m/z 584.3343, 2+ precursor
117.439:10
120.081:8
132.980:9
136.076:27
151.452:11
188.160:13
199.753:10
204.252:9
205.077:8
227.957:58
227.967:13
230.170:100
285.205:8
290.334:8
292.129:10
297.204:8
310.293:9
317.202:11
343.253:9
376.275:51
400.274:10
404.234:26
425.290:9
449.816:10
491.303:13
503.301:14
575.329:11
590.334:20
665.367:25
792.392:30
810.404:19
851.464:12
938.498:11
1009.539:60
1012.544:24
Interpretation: [+229.1629]-SSVSSDK[+229.1629] (99%)
Calculated monoisotopic mass: 1166.6549 Da | Precursor mass error: -0.7 ppm | Share of listed intensity explained: 46%
Ions assigned:
tag ion 230.170
b_1 317.202
y_1 376.275
b_2 404.234
y_2 491.303
b_3 503.301
parent-H2O++ 575.329
b_4 590.334
y_4 665.367
b_6 792.392
y_6 851.464

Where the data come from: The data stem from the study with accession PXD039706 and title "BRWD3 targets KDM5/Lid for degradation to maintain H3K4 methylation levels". Material from Drosophila melanogaster was analysed. The sample: material: embryos; time: 18-24 h after egg laying; extract: anti-HA immunoprecipitation; mixed conditions: BRWD3-HA IP and Oregon-R control IP, 3 replicates each. Proteolysis: trypsin. Spectra from Orbitrap Fusion, fragmentation method HCD.